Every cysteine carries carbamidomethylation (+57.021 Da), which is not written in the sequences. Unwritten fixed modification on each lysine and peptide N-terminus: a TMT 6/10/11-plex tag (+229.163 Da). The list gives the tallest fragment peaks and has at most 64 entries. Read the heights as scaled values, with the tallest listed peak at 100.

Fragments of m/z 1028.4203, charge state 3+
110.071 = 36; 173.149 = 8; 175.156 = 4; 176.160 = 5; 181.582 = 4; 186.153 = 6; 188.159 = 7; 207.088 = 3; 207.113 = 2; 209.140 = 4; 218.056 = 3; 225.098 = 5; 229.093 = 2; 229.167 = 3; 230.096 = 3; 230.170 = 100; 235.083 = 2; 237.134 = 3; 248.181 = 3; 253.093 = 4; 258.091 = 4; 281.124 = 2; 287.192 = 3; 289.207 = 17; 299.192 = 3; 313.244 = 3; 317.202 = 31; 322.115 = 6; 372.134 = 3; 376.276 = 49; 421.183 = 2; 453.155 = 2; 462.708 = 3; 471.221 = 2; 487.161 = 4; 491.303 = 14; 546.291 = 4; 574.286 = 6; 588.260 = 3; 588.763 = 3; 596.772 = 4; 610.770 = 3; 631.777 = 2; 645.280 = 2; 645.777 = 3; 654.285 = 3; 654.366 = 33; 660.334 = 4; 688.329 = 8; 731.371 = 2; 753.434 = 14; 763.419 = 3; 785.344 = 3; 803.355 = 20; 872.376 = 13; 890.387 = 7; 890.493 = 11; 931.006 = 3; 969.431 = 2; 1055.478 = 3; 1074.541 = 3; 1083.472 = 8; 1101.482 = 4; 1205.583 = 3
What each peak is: y1 = 376.276 | y2 = 491.303 | y3 = 654.366 | y4 = 753.434 | y5 = 890.493 | b1 = 317.202 | b3 = 574.286 | b4 = 688.329 | b5 = 803.355 | b6 = 890.387 | b8 = 1101.482 | y7-H3PO4 = 1074.541 | y8-H3PO4 = 1205.583 | b5-H2O = 785.344 | b6-H2O = 872.376 | b7-H2O = 969.431 | b8-H2O = 1083.472 | b9-H2O++ = 610.770 | b10-H3PO4++ = 654.285 | a1 = 289.207 | a3 = 546.291 | a4 = 660.334 | int HV-CO = 209.140 | int DH-CO = 225.098 | int NN = 229.093 | int PC-CO = 230.096 | int HV = 237.134 | int DH = 253.093 | int PC = 258.091 | int PCN = 372.134 | int PCND = 487.161 | H immonium = 110.071 | whole tag = 230.170
Assignment: SPCNDSPNHS[Phospho]FNNMS[Phospho]DHVYDK (prob. 75%) or SPCNDS[Phospho]PNHSFNNMS[Phospho]DHVYDK (prob. 25%)
The doubt is over which residue is modified.
Source protein: Vacuolar protein sorting-associated protein 9, putative (PF3D7_0815800, Q8IAZ5); Location: 616-636; Species: Plasmodium falciparum

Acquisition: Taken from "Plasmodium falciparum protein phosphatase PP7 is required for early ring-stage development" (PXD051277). In terms of species, the sample is from Plasmodium falciparum 3D7. Proteolysis: trypsin. Tandem mass spectra were obtained on Orbitrap Eclipse by means of HCD fragmentation.